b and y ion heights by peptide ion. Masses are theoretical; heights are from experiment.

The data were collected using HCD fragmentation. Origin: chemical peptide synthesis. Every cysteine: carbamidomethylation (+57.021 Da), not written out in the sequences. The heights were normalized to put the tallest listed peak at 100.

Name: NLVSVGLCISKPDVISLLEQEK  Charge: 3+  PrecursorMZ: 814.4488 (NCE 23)
228.13 : 35 = b2 / 327.20 : 32 = b3 / 414.23 : 3 = b4 / 513.30 : 3 = b5 / 533.26 : 6 = y4
635.85 : 6 = y11^2 / 646.34 : 6 = y5 / 699.90 : 13 = y12^2 / 846.46 : 13 = y7 / 879.97 : 10 = y15^2
936.51 : 6 = y16^2 / 956.52 : 3 = b9 / 965.02 : 48 = y17^2 / 1014.56 : 16 = y18^2 / 1043.56 : 3 = b10
1058.07 : 100 = y19^2 / 1107.61 : 81 = y20^2 / 1270.69 : 13 = y11

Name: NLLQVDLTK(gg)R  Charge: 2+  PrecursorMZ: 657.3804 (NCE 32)
175.12 : 7 = y1 / 228.13 : 54 = b2 / 341.22 : 41 = b3 / 417.26 : 4 = y2 / 469.28 : 7 = b4
487.27 : 1 = y7^2 / 518.30 : 12 = y3 / 543.82 : 6 = y8^2 / 568.35 : 3 = b5 / 631.39 : 34 = y4
746.42 : 64 = y5 / 845.48 : 100 = y6 / 973.54 : 96 = y7 / 1086.63 : 51 = y8

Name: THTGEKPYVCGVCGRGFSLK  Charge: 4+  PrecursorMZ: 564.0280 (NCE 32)
147.11 : 42 = y1 / 239.11 : 100 = b2 / 260.20 : 5 = y2 / 340.16 : 12 = b3 / 347.23 : 2 = y3
376.19 : 4 = b7^2 / 414.20 : 4 = y11^3 / 457.72 : 5 = b8^2 / 507.26 : 7 = b9^2 / 526.23 : 14 = b5
533.93 : 16 = y14^3 / 540.78 : 16 = y10^2 / 576.63 : 12 = y15^3 / 587.27 : 5 = b10^2 / 620.80 : 49 = y11^2
638.65 : 18 = y17^3 / 654.32 : 9 = b6 / 665.32 : 16 = b12^2 / 670.33 : 42 = y12^2 / 672.33 : 86 = y18^3
703.00 : 7 = b19^3 / 751.87 : 21 = y13^2 / 800.39 : 84 = y14^2 / 864.44 : 9 = y15^2 / 924.47 : 12 = y8
997.45 : 5 = b18^2 / 1080.56 : 7 = y10 / 1240.59 : 4 = y11

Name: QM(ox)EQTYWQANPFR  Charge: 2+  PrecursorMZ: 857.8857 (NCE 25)
175.12 : 12 = y1 / 276.10 : 25 = b2 / 322.19 : 6 = y2 / 405.14 : 22 = b3 / 419.24 : 100 = y3
533.20 : 7 = b4 / 533.28 : 50 = y4 / 604.32 : 53 = y5 / 634.25 : 5 = b5 / 655.82 : 2 = y10^2
720.34 : 2 = y11^2 / 732.38 : 71 = y6 / 793.86 : 2 = y12^2 / 797.31 : 8 = b6 / 918.46 : 97 = y7
983.39 : 6 = b7 / 1081.52 : 53 = y8 / 1111.45 : 3 = b8 / 1182.57 : 45 = y9 / 1296.53 : 7 = b10
1310.63 : 16 = y10 / 1439.67 : 31 = y11

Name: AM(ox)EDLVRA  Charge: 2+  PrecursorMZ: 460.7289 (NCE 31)
219.08 : 14 = b2 / 246.16 : 10 = y2 / 345.22 : 12 = y3 / 348.12 : 2 = b3 / 416.21 : 2 = b7^2
425.21 : 7 = y7^2 / 458.31 : 25 = y4 / 463.15 : 2 = b4 / 573.34 : 34 = y5 / 702.38 : 100 = y6
849.41 : 3 = y7

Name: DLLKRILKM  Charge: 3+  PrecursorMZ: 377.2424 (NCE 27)
150.06 : 18 = y1 / 229.12 : 15 = b2 / 278.15 : 8 = y2 / 313.70 : 2 = b5^2 / 330.71 : 3 = y5^2
394.76 : 26 = y6^2 / 426.79 : 2 = b7^2 / 451.30 : 100 = y7^2 / 490.83 : 18 = b8^2 / 504.32 : 3 = y4
507.85 : 9 = y8^2 / 660.42 : 4 = y5 / 739.48 : 1 = b6 / 788.52 : 4 = y6 / 852.57 : 5 = b7

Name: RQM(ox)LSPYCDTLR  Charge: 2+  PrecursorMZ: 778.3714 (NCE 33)
175.12 : 44 = y1 / 389.25 : 100 = y3 / 632.32 : 11 = b5 / 924.42 : 22 = y7 / 1011.46 : 11 = y8
1167.49 : 22 = b9

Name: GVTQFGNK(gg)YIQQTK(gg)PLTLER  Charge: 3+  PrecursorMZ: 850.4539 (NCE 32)
157.10 : 11 = b2 / 175.12 : 7 = y1 / 258.14 : 6 = b3 / 304.16 : 6 = y2 / 417.25 : 4 = y3
485.79 : 4 = y7^2 / 518.29 : 8 = y4 / 533.27 : 4 = b5 / 536.31 : 3 = y8^2 / 631.38 : 3 = y5
728.43 : 100 = y6 / 923.51 : 4 = y13^2 / 946.47 : 4 = b8 / 970.57 : 18 = y7 / 1009.04 : 7 = y15^2
1071.62 : 28 = y8 / 1082.58 : 6 = y16^2 / 1109.54 : 5 = b9 / 1199.67 : 14 = y9 / 1327.73 : 17 = y10
1440.82 : 9 = y11 / 1603.88 : 4 = y12

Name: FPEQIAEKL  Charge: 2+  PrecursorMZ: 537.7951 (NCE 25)
132.10 : 6 = y1 / 245.13 : 9 = b2 / 260.20 : 11 = y2 / 374.17 : 5 = b3 / 389.24 : 4 = y3
415.73 : 2 = y7^2 / 460.28 : 9 = y4 / 464.26 : 100 = y8^2 / 472.25 : 4 = b8^2 / 502.23 : 5 = b4
573.36 : 6 = y5 / 615.31 : 7 = b5 / 686.35 : 8 = b6 / 701.42 : 7 = y6 / 815.39 : 26 = b7
830.46 : 21 = y7 / 927.51 : 16 = y8 / 943.49 : 6 = b8

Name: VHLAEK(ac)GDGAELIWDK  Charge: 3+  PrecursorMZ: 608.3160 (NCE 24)
147.11 : 14 = y1 / 237.13 : 15 = b2 / 262.14 : 25 = y2 / 281.16 : 3 = y4^2 / 337.70 : 9 = y5^2
350.22 : 12 = b3 / 360.71 : 35 = b6^2 / 389.22 : 8 = b7^2 / 402.22 : 4 = y6^2 / 421.26 : 11 = b4
437.74 : 8 = y7^2 / 446.73 : 23 = b8^2 / 448.22 : 85 = y3 / 475.24 : 44 = b9^2 / 510.76 : 18 = b10^2
523.76 : 3 = y9^2 / 550.30 : 28 = b5 / 552.27 : 2 = y10^2 / 561.30 : 76 = y4 / 575.28 : 28 = b11^2
631.82 : 19 = b12^2 / 637.32 : 10 = y11^2 / 674.39 : 76 = y5 / 688.36 : 3 = b13^2 / 720.40 : 31 = b6
777.43 : 18 = b7 / 781.40 : 3 = b14^2 / 803.43 : 100 = y6 / 874.47 : 24 = y7 / 892.45 : 21 = b8
931.49 : 45 = y8 / 949.47 : 29 = b9 / 1020.51 : 16 = b10 / 1046.52 : 17 = y9 / 1103.54 : 32 = y10
1149.55 : 28 = b11 / 1262.64 : 13 = b12 / 1375.72 : 2 = b13

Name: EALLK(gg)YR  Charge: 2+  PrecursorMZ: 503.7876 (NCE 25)
175.12 : 10 = y1 / 201.09 : 28 = b2 / 314.17 : 20 = b3 / 338.18 : 57 = y2 / 347.21 : 21 = y4^2
403.75 : 38 = y5^2 / 427.26 : 4 = b4 / 439.27 : 8 = y6^2 / 580.32 : 100 = y3 / 669.39 : 5 = b5
693.40 : 70 = y4 / 806.49 : 32 = y5 / 832.46 : 1 = b6 / 877.53 : 4 = y6

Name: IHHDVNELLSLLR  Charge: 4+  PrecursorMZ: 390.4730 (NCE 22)
175.12 : 8 = y1 / 201.15 : 3 = y3^2 / 244.66 : 6 = y4^2 / 251.15 : 2 = b2 / 252.12 : 2 = b4^2
288.20 : 36 = y2 / 301.21 : 2 = y5^2 / 301.66 : 2 = b5^2 / 358.68 : 13 = b6^2 / 386.87 : 3 = b10^3
388.21 : 1 = b3 / 401.29 : 26 = y3 / 423.20 : 96 = b7^2 / 479.29 : 2 = y8^2 / 479.74 : 70 = b8^2
488.32 : 100 = y4 / 503.24 : 3 = b4 / 536.28 : 9 = b9^2 / 579.80 : 4 = b10^2 / 601.40 : 19 = y5
602.30 : 4 = b5 / 716.35 : 5 = b6 / 845.39 : 32 = b7 / 958.47 : 7 = b8

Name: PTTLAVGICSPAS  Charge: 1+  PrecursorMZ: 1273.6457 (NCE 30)
199.11 : 9 = b2 / 274.14 : 49 = y3 / 300.16 : 25 = b3 / 361.17 : 22 = y4 / 413.24 : 36 = b4
484.28 : 100 = b5 / 521.20 : 13 = y5 / 583.34 : 58 = b6 / 640.37 : 54 = b7 / 691.31 : 9 = y7
753.45 : 24 = b8 / 790.38 : 13 = y8 / 861.41 : 5 = y9 / 913.48 : 9 = b9 / 1000.51 : 9 = b10
1168.60 : 3 = b12

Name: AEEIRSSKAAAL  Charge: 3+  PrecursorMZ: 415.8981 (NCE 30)
132.10 : 31 = y1 / 201.09 : 44 = b2 / 203.14 : 28 = y2 / 274.18 : 3 = y3 / 330.13 : 3 = b3
402.24 : 7 = y8^2 / 451.24 : 7 = b8^2 / 458.78 : 34 = y9^2 / 486.76 : 15 = b9^2 / 522.28 : 13 = b10^2
523.30 : 100 = y10^2 / 557.80 : 2 = b11^2 / 587.82 : 82 = y11^2 / 803.47 : 2 = y8 / 901.47 : 8 = b8
916.56 : 3 = y9 / 972.51 : 5 = b9